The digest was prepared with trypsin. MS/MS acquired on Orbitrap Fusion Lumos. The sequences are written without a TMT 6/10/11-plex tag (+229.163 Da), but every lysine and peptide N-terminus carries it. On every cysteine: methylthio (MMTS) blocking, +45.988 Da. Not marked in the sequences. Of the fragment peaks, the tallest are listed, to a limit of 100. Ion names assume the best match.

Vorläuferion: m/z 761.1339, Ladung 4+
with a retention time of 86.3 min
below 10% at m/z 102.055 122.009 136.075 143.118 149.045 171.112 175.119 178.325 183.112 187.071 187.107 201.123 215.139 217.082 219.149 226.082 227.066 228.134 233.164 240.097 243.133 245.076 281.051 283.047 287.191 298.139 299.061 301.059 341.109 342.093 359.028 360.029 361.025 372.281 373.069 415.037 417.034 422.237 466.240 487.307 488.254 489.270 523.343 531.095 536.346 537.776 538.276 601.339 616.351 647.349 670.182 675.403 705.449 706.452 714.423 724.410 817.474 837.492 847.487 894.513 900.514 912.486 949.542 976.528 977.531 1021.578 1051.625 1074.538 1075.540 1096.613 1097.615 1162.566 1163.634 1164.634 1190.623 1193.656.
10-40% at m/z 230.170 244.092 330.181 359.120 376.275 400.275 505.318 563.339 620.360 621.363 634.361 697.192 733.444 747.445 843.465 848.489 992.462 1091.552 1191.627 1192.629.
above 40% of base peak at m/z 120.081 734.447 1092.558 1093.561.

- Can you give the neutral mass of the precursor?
  3040.506 Da = 4 × (m/z − 1.00728).

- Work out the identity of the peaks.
  376.28 y1 +K
505.32 y2 +E
634.36 y3 +E
747.45 y4 +L
894.51 y5 +F
1193.66 y8 +GEL
488.25 b2 +Q[Deamidated]E
601.34 b3 +L
714.42 b4 +I
843.47 b5 +E
992.46 b6 +C
1162.57 b8 +VA
487.31 y2-H2O
616.35 y3-H2O
102.06 Imm-E
120.08 Imm-F
230.17 tag ion

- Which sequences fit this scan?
  Q[Deamidated]ELIECVANSDEQLGELFLEEK
Confidence: 0.98

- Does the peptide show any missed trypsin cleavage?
  There are none.

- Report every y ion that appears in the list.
  y1, y2, y3, y4, y5 and y8.

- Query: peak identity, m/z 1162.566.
  The identity of the m/z 1162.566 peak is b8: the first 8 residues (QELIECVA), charge 1+.